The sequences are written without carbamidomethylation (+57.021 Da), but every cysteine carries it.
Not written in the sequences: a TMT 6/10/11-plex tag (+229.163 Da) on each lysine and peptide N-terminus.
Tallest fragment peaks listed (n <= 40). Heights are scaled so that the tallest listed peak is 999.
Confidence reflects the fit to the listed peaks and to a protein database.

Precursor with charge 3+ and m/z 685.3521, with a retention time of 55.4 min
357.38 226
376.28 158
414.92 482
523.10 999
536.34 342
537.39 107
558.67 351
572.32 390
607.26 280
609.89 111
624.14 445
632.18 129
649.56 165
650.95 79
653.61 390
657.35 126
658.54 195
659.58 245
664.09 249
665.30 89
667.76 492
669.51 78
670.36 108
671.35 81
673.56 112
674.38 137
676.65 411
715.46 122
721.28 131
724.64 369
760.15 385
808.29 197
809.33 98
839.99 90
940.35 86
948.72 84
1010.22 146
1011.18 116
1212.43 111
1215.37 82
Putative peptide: RLVDDTDAMSNACK
Est. probability: 0.99
Mods: only the fixed ones
Chemical formula: C78[13C]8H146N22[15N]2O29S2
Mass error: +0.3 ppm
Bond coverage: 9 of 13
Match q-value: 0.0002
From protein: Leptin receptor overlapping transcript-like 1 (LEPROTL1, O95214)
Protein positions: 54-67
Taxon: Homo sapiens
Observed mass: 2053.034 Da
Peak identities: 523.10 [b7++] | 667.76 [b10++] | 414.92 [b5++] | 624.14 [b9++] | 760.15 [b12++] | 724.64 [b11++] | 558.67 [b8++] | 536.34 [y2+] | 607.26 [y3+] | 357.38 [b4++] | 808.29 [y5+] | 658.54 [b10-H2O++] | 376.28 [y1+] | 1010.22 [y7+] | 721.28 [y4+] | 715.46 [b11-H2O++] | 1011.18 [y7+ isotope] | 537.39 [y2+ isotope] | 809.33 [y5+ isotope] | 839.99 [b13++]

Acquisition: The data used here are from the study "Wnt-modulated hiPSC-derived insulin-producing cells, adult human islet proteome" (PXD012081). Species sampled: Homo sapiens. Sample conditions: run type: fraction series; material: hiPSC-derived pancreatic endocrine cells and adult pancreatic islets (mixed in TMT pool); extract: basic pH reversed-phase peptide fraction. Protease for the digest: trypsin. Instrument used: Orbitrap Fusion. Fragmentation used: CID. Low-resolution MS/MS; allow 0.5 m/z on fragment masses.